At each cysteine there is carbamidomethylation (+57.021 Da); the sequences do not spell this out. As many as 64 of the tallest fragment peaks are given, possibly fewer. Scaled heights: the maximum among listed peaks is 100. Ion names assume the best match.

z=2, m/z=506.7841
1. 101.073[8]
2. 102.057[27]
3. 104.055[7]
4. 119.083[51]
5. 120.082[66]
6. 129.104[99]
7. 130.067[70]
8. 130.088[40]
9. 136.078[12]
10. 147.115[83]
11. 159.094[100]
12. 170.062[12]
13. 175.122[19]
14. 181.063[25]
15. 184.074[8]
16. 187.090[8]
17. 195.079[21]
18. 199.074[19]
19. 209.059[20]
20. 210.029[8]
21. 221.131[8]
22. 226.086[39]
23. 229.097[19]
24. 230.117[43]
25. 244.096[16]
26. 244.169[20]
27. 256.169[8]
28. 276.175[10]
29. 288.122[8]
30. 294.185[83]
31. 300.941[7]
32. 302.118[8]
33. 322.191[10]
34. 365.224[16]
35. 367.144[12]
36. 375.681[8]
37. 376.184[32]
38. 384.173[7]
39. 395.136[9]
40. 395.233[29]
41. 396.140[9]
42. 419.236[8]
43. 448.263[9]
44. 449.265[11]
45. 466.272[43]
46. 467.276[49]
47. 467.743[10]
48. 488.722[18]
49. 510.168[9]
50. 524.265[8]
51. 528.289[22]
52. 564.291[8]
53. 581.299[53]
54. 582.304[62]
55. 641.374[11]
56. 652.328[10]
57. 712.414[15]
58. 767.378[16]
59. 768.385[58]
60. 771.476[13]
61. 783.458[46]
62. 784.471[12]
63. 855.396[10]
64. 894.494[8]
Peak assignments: 147.115: y1, 294.185: y2, 365.224: y3, 528.289: y4, 641.374: y5, 712.414: y6, 783.458: y7, 230.117: b2, 129.104: y1-H2O, 130.088: y1-NH3, 276.175: y2-H2O, 256.169: AAI internal, 419.236: AAIY internal, 101.073: Imm-Q, 120.082: Imm-F, 136.078: Imm-Y
First choice: TQAAIYAFK
Conf.: secure
Other contenders: none close
Modifications: none
Chemical formula: C48H73N11O13
Calculated monoisotopic mass: 1011.5389 Da
Precursor error: +14.5 ppm
Matched intensity: 35%
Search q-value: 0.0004
Neutral mass: 1011.554 Da

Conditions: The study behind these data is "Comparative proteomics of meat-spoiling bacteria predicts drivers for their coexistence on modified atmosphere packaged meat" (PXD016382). Experimental condition: material: bacterial cells; medium: meat simulation medium; time: exponential growth phase. Digested with trypsin. The fragmentation method was HCD, and the measurements were made on Q Exactive HF-X.